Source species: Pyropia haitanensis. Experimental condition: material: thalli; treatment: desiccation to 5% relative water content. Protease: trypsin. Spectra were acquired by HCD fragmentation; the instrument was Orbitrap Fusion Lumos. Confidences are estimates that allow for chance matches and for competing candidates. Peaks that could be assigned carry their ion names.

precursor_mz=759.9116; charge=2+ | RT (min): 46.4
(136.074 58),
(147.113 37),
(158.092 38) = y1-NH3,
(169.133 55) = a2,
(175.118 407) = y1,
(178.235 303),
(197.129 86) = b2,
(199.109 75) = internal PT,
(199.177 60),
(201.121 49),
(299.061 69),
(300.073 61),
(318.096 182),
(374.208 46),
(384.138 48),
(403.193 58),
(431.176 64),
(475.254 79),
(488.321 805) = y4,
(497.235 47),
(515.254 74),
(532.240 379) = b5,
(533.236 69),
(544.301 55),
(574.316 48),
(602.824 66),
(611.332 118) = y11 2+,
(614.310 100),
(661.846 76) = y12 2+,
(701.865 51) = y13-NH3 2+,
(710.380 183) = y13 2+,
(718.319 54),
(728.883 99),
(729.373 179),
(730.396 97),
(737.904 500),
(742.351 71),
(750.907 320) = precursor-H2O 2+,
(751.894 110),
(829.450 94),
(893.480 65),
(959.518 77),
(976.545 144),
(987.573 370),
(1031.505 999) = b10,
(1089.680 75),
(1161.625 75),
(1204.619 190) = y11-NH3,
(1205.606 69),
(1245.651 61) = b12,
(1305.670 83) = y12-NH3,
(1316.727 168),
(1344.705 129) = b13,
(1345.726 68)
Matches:
  VPTPDVSVVDLTVR with a sodium ion in place of a proton (+21.982 Da) (unlocalised), probability 90%
Precursor neutral mass: 1517.809 Da